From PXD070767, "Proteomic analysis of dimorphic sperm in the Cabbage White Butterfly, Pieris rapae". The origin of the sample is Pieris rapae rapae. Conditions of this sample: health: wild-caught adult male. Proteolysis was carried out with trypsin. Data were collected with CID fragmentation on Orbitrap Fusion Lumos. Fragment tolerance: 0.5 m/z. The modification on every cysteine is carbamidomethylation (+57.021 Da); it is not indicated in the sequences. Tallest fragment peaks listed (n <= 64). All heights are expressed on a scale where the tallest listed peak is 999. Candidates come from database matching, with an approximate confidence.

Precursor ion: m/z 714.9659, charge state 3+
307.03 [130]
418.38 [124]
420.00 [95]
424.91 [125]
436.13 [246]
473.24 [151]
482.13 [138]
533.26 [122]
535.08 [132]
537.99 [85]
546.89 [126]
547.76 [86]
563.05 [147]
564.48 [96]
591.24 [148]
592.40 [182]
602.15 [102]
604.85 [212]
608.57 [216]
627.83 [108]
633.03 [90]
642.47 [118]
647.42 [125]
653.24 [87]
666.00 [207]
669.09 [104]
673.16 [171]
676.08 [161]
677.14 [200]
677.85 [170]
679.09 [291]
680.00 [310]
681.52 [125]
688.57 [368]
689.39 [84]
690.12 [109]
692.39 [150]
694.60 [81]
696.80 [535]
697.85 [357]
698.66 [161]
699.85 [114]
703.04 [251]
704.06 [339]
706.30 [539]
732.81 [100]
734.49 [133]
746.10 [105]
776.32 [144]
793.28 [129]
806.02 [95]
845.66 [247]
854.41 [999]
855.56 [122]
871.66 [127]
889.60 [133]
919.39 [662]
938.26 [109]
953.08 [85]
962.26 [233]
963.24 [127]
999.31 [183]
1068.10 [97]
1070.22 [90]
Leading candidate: NHPAYYSEIDCNSGVECK (99%)
Mods: only the fixed ones
Calculated monoisotopic mass: 2141.8783 Da
Error: -1.1 ppm
Backbone bonds with an ion: 7 of 17
Neutral mass: 2141.876 Da
Peak annotations: b15^2+ (854.41), y6 (679.09), y3 (436.13), b8 (962.26), y10^2+ (591.24), b13^2+ or y7-NH3 (776.32), y4 (535.08), y2 (307.03), y7 (793.28), b8 iso1 (963.24), b12^2+ (732.81), b4 (420.00)